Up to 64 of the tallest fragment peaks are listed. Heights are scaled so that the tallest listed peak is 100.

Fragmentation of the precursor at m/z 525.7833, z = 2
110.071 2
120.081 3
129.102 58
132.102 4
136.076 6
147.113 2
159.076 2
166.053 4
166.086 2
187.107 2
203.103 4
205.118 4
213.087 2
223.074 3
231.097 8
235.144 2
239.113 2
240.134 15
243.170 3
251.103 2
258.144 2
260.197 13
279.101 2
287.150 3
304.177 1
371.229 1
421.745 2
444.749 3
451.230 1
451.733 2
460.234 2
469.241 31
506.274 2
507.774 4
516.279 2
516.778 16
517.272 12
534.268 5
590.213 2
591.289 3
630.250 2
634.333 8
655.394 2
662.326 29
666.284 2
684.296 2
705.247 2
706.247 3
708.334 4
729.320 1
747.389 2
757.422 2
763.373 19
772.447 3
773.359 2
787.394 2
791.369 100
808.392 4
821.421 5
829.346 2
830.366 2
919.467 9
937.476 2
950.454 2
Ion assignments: {"120.081": "Imm-F", "132.102": "y1", "203.103": "int TE-CO", "213.087": "int TE-H2O", "231.097": "int TE", "240.134": "int EK-H2O", "243.170": "y2-NH3", "258.144": "int EK", "260.197": "y2", "287.150": "b2-NH3", "304.177": "b2", "371.229": "y3-H2O", "451.230": "b8-H2O++", "451.733": "b8-H2O++ isotope", "460.234": "b8++", "506.274": "a4", "516.778": "precursor-H2O++", "517.272": "precursor-NH3++", "534.268": "b4", "591.289": "b5", "634.333": "a6", "662.326": "b6", "747.389": "y7", "763.373": "a7", "773.359": "b7-H2O", "791.369": "b7", "919.467": "b8"}
Sequences that fit:
  FRTEGAEKL	0.99
Molecular formula: C46H75N13O15
Theoretical neutral mass: 1049.5506 Da
Matched intensity: 60%
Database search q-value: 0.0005
Order not shown by the fragments: F1-R2, T3-E4

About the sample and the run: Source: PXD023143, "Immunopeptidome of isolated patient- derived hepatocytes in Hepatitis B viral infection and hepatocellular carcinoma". The biological source of the sample is Homo sapiens. Digestion protocol: none (no protease). The spectra come from Orbitrap Fusion Lumos, and fragmentation was by HCD.